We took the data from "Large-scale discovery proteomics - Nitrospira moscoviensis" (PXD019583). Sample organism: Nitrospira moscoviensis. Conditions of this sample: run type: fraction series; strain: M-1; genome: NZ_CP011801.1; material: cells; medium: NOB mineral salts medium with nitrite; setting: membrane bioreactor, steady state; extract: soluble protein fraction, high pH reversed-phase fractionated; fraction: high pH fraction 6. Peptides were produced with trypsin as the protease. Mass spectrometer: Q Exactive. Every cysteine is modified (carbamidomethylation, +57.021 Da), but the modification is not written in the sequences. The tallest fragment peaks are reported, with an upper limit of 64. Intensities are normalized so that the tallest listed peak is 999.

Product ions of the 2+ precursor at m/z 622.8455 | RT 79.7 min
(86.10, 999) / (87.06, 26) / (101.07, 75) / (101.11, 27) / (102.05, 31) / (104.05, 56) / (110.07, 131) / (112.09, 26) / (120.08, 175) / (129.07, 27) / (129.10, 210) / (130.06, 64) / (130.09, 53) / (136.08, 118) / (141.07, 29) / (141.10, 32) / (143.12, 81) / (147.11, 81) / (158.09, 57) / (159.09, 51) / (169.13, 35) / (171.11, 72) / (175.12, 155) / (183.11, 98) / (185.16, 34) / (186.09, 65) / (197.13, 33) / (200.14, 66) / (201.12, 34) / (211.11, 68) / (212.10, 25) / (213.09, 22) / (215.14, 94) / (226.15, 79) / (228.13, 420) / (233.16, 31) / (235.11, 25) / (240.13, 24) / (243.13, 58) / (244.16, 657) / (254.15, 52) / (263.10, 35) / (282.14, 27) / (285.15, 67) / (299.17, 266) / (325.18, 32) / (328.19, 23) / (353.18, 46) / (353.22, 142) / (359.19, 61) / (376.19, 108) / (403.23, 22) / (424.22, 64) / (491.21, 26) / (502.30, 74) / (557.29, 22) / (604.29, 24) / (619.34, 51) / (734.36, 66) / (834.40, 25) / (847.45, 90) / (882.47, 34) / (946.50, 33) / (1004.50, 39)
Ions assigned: 86.10 L/I immonium, 244.16 y2, 228.13 b2, 299.17 b3, 129.10 y1-H2O, 120.08 F immonium, 376.19 int(LDF), 847.45 y7, 147.11 y1, 143.12 int(AV-CO), 226.15 y2-H2O, 171.11 int(AV), 211.11 b2-NH3, 285.15 int(NAV), 200.14 a2, 186.09 int(NA), 359.19 y3, 158.09 int(NA-CO), 130.09 y1-NH3, 619.34 y5, 263.10 int(DF), 101.11 K immonium, 282.14 b3-NH3, 87.06 N immonium, 491.21 int(DFID), 235.11 int(DF-CO), 328.19 int(VLD), 213.09 int(DP), 557.29 y10-H2O^2
Shortlist:
1. LNAVLDFIDPK	secure
PTMs: none
Molecular formula: C58H93N13O17
Matched intensity: 67%
Backbone bonds with an ion: 7 of 10